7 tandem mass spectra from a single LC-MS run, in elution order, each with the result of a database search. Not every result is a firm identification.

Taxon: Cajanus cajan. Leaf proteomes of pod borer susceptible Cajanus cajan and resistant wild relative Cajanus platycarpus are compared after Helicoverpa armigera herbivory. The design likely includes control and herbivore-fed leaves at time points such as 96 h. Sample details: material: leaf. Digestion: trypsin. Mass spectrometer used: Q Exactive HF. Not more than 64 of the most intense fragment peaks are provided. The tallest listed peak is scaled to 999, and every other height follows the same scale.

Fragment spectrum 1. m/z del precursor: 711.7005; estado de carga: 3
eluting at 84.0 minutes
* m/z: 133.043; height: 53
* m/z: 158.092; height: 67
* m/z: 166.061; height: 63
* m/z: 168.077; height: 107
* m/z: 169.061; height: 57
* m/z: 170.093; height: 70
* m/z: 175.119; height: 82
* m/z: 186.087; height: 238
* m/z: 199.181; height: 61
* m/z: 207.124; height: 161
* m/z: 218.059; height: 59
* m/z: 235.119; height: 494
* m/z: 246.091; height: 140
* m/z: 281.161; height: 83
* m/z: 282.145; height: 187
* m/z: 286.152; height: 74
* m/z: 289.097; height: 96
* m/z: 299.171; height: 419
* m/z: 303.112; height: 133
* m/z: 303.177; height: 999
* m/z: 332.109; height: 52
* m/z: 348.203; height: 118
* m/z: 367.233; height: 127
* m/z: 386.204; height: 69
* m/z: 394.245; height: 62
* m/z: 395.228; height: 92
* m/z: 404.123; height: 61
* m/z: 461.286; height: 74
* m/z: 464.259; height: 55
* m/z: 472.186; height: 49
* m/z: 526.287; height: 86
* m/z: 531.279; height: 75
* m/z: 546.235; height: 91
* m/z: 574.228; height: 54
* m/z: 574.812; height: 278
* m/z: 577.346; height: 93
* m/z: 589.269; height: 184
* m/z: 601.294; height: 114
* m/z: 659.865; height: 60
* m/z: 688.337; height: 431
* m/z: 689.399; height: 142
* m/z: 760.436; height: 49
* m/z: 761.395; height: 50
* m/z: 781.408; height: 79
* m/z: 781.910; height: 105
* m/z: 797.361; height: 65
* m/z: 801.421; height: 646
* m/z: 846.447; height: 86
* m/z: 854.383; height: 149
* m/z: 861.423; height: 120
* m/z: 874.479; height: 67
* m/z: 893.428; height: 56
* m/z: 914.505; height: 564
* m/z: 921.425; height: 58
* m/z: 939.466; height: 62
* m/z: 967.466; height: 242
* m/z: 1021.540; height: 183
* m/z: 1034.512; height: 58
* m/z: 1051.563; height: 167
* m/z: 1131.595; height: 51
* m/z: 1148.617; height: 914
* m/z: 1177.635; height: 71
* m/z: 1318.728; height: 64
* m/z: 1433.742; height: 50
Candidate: no reliable match

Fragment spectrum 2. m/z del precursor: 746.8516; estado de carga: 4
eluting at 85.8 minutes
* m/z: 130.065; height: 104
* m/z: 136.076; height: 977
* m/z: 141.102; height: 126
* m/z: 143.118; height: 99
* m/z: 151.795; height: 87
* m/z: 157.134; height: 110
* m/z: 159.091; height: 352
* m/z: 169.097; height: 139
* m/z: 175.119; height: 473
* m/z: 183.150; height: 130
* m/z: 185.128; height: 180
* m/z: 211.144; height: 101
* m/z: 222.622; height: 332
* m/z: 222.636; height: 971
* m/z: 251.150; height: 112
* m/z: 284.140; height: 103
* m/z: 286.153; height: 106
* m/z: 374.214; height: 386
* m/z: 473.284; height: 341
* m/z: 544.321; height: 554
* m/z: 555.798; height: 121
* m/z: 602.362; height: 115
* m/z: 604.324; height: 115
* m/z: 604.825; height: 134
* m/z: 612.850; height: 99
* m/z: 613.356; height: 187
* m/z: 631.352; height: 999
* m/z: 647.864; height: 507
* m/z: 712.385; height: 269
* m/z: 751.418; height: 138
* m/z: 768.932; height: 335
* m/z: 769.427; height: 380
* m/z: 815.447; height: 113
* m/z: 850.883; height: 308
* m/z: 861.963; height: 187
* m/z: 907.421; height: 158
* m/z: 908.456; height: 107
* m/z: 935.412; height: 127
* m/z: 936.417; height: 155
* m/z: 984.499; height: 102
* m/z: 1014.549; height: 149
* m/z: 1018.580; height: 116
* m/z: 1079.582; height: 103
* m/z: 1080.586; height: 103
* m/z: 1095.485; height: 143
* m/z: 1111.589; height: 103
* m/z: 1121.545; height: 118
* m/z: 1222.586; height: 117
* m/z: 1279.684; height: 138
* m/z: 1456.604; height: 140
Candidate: IAMPAHLMYDGRDDNLFDNYSAVAQR at M+1
P(correct): 90%
Modifications: none; Matched intensity: 45%; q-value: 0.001; Residues the ladder does not order: I1-A2, M3-N15, F17-D18, A24-Q25
Ions assigned:
| m/z | ion |
|---|---|
| 136.076 | imm. Y |
| 141.102 | internal PA-CO |
| 157.134 | a2+ |
| 169.097 | internal PA |
| 175.119 | y1+ |
| 185.128 | b2+ |
| 251.150 | internal HL |
| 286.153 | y2-NH3+ |
| 374.214 | y3+ |
| 473.284 | y4+ |
| 544.321 | y5+ |
| 631.352 | y6+ |
| 850.883 | b15++ |
| 907.421 | b16++ |
| 908.456 | y8+ |
| 1095.485 | b19++ |

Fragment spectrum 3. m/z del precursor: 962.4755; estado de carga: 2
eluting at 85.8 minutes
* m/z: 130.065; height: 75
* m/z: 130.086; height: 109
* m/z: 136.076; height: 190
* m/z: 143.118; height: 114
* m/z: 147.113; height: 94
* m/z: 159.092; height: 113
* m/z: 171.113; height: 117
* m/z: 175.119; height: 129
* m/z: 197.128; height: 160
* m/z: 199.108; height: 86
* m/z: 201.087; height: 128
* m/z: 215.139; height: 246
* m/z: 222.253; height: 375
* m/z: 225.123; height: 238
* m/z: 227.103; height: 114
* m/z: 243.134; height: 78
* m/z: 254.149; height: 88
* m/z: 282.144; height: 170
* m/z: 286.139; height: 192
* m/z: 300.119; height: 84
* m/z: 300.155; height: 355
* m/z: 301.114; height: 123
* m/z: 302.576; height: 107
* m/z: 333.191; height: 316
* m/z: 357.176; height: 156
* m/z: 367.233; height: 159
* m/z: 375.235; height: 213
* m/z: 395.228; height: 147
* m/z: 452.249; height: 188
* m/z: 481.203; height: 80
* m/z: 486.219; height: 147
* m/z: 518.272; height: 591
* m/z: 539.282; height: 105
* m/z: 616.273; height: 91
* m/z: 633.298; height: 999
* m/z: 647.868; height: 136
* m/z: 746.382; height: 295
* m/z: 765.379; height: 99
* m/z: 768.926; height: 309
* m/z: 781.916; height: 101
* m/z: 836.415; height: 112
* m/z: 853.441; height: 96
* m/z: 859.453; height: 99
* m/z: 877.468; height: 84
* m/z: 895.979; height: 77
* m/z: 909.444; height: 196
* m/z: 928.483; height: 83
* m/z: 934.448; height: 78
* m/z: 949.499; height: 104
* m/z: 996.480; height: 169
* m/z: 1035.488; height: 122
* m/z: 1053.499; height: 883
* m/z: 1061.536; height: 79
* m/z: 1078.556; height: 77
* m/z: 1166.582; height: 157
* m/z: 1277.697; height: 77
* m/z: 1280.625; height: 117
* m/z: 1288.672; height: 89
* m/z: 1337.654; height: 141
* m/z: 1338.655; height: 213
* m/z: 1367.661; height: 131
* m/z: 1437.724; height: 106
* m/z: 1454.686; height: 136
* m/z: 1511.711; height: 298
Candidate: EIGLGSSNIGSYIN(deam)GQWK
P(correct): 99%
Modifications: deamidation on N14; Matched intensity: 63%; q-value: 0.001; Residues the ladder does not order: E1-I2, G15-Q16
Ions assigned:
| m/z | ion |
|---|---|
| 130.086 | y1-NH3+ |
| 136.076 | imm. Y |
| 143.118 | internal IG-CO |
| 147.113 | y1+ |
| 159.092 | imm. W |
| 171.113 | internal IG |
| 215.139 | a2+ |
| 225.123 | b2-H2O+ |
| 243.134 | b2+ |
| 282.144 | b3-H2O+ |
| 286.139 | internal IN(deam)G |
| 300.155 | b3+ |
| 301.114 | internal N(deam)GQ |
| 333.191 | y2+ |
| 395.228 | b4-H2O+ |
| 452.249 | b5-H2O+ |
| 518.272 | y4+ |
| 539.282 | b6-H2O+ |
| 616.273 | y5-NH3+ |
| 633.298 | y5+ |
| 746.382 | y6+ |
| 853.441 | b9-H2O+ |
| 909.444 | y7+ |
| 996.480 | y8+ |
| 1035.488 | y9-H2O+ |
| 1053.499 | y9+ |
| 1166.582 | y10+ |
| 1280.625 | y11+ |
| 1367.661 | y12+ |
| 1454.686 | y13+ |
| 1511.711 | y14+ |

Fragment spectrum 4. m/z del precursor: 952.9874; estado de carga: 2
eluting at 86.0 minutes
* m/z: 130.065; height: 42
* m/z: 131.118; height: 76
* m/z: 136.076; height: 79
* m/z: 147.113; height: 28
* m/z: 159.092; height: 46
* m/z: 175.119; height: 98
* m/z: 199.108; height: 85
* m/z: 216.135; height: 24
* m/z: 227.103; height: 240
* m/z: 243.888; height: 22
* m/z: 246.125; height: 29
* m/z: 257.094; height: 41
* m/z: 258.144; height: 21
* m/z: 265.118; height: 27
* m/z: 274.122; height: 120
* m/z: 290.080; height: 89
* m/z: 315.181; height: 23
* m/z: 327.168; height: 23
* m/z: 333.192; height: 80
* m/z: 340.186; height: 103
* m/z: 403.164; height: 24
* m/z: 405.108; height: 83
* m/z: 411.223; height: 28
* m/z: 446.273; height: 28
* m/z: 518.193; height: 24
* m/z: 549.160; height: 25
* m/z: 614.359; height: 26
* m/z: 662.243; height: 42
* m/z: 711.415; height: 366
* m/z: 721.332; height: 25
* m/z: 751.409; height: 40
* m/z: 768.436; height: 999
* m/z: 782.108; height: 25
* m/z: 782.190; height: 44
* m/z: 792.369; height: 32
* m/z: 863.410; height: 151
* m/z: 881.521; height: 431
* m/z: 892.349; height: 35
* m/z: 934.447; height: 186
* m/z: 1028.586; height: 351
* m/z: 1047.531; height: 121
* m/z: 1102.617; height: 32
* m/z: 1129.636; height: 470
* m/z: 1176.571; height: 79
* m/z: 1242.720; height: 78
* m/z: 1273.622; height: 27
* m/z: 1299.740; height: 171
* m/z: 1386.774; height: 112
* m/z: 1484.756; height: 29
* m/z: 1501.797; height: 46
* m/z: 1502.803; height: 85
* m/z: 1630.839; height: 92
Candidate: LC(cam)EDSGLTFIGPPASAIR at M+1
P(correct): 99%
Modifications: carbamidomethylation on C2; Matched intensity: 69%; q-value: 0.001; Residues the ladder does not order: L1-C2, P13-A14, S15-I17
Ions assigned:
| m/z | ion |
|---|---|
| 175.119 | y1+ |
| 246.125 | a2+ |
| 258.144 | internal SGL |
| 274.122 | b2+ |
| 290.080 | internal C(cam)E |
| 327.168 | internal PASA |
| 403.164 | b3+ |
| 405.108 | internal C(cam)ED |
| 446.273 | y4+ |
| 518.193 | b4+ |
| 614.359 | y6+ |
| 662.243 | b6+ |
| 711.415 | y7+ |
| 751.409 | y15++ |
| 768.436 | y8+ |
| 881.521 | y9+ |
| 1028.586 | y10+ |
| 1129.636 | y11+ |
| 1242.720 | y12+ |
| 1299.740 | y13+ |
| 1386.774 | y14+ |
| 1501.797 | y15+ |
| 1502.803 | y15+ 13C |
| 1630.839 | y16+ |

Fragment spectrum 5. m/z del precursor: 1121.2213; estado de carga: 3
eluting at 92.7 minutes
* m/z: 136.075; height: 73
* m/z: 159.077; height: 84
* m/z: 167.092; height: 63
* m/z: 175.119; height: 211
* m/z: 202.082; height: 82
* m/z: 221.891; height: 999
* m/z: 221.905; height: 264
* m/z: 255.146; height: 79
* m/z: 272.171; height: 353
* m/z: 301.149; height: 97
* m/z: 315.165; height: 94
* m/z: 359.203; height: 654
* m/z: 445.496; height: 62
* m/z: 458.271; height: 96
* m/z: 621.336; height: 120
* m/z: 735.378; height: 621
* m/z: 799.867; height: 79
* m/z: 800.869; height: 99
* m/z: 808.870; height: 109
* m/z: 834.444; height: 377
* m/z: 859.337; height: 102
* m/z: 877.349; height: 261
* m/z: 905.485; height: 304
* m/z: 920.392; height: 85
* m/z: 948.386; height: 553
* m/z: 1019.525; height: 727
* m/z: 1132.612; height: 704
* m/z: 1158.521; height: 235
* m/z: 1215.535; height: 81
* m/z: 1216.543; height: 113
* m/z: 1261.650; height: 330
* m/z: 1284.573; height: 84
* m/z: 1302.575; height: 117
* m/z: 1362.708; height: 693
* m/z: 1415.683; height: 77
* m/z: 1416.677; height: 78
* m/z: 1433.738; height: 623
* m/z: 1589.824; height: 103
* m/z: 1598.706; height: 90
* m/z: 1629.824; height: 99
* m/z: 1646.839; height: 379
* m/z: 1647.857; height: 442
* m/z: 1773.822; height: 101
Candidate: SAEYMTH(cam)APLGSLNSVGGVATEINAVNYVSPR
P(correct): 65%
Close rivals: SAE(cam)YMTHAPLGSLNSVGGVATEINAVNYVSPR (confidence 5%)
These differ only in where the modification sits.
Ions assigned for the first candidate:
| m/z | ion |
|---|---|
| 136.075 | imm. Y |
| 159.077 | b2+ |
| 175.119 | y1+ |
| 202.082 | internal NS |
| 255.146 | y2-NH3+ |
| 272.171 | y2+ |
| 301.149 | internal NSV |
| 315.165 | internal SLN |
| 359.203 | y3+ |
| 458.271 | y4+ |
| 621.336 | y5+ |
| 735.378 | y6+ |
| 799.867 | b15-H2O++ |
| 808.870 | b15++ |
| 834.444 | y7+ |
| 859.337 | b7-H2O+ |
| 877.349 | b7+ |
| 905.485 | y8+ |
| 920.392 | a8+ |
| 948.386 | b8+ |
| 1019.525 | y9+ |
| 1132.612 | y10+ |
| 1158.521 | b10+ |
| 1215.535 | b11+ |
| 1216.543 | b11+ 13C |
| 1261.650 | y11+ |
| 1284.573 | b12-H2O+ |
| 1302.575 | b12+ |
| 1362.708 | y12+ |
| 1433.738 | y13+ |
| 1589.824 | y15+ |
| 1598.706 | b15-H2O+ |
| 1629.824 | y16-NH3+ |
| 1646.839 | y16+ |
| 1647.857 | y16+ 13C |

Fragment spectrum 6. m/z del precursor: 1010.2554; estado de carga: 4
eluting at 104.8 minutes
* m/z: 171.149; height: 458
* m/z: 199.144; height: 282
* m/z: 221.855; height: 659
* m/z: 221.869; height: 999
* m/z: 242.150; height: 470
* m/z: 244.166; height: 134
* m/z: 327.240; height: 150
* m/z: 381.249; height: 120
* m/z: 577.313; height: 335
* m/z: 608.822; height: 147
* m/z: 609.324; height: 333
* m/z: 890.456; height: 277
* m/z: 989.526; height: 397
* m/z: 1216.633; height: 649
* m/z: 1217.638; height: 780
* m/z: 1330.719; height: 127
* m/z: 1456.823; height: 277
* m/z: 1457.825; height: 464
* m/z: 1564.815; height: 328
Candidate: VVLSLSNPDTRVDEAEFEENEVYAIDIVTSTGDGKPK at M+1
P(correct): 60%
Ions assigned:
| m/z | ion |
|---|---|
| 171.149 | a2+ |
| 199.144 | b2+ |
| 244.166 | y2+ |
| 381.249 | b4-H2O+ |
| 609.324 | y12++ |
| 890.456 | y9+ |
| 989.526 | y10+ |
| 1217.638 | y12+ |
| 1330.719 | y13+ |
| 1564.815 | y15+ |

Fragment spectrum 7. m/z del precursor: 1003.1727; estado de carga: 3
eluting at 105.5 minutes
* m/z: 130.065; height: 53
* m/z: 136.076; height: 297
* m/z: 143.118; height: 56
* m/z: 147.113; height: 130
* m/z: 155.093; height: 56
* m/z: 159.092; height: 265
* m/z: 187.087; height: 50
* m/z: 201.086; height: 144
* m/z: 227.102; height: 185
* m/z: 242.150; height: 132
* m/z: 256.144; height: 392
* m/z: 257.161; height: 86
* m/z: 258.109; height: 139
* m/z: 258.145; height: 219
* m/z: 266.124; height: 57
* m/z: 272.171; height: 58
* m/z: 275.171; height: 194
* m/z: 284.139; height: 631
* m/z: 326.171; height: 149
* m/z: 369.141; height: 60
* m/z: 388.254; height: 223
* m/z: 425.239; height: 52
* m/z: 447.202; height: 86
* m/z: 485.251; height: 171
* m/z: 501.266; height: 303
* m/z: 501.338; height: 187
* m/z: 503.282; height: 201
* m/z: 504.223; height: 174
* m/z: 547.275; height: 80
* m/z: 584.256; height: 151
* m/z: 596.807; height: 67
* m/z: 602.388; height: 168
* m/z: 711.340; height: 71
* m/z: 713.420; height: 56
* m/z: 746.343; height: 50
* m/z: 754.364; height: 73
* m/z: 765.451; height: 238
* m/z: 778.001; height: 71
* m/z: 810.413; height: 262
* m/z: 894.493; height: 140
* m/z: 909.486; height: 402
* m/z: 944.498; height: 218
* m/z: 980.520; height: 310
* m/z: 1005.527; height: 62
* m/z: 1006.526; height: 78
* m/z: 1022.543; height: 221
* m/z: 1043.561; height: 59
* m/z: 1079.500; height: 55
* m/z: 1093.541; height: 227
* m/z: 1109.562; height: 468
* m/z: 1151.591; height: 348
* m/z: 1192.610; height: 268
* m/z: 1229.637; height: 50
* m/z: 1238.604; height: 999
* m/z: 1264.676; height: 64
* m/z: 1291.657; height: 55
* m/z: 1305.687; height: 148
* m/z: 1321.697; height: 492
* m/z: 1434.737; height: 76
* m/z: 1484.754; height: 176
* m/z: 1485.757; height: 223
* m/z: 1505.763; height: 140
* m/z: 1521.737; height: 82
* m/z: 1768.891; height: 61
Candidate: IFSHPEVVAEEPWYGIEQ(deam)EYTLLKK at M+1
P(correct): 80%
Ions assigned:
| m/z | ion |
|---|---|
| 136.076 | imm. Y |
| 147.113 | y1+ |
| 159.092 | imm. W |
| 326.171 | internal PEV |
| 425.239 | internal PEVV |
| 447.202 | internal PWY |
| 485.251 | b4+ |
| 503.282 | y8-H2O++ |
| 504.223 | internal PWYG |
| 711.340 | b6+ |
| 810.413 | b7+ |
| 909.486 | b8+ |
| 980.520 | b9+ |
| 1109.562 | b10+ |
| 1238.604 | b11+ |
| 1305.687 | y11-NH3+ |
| 1521.737 | b13+ |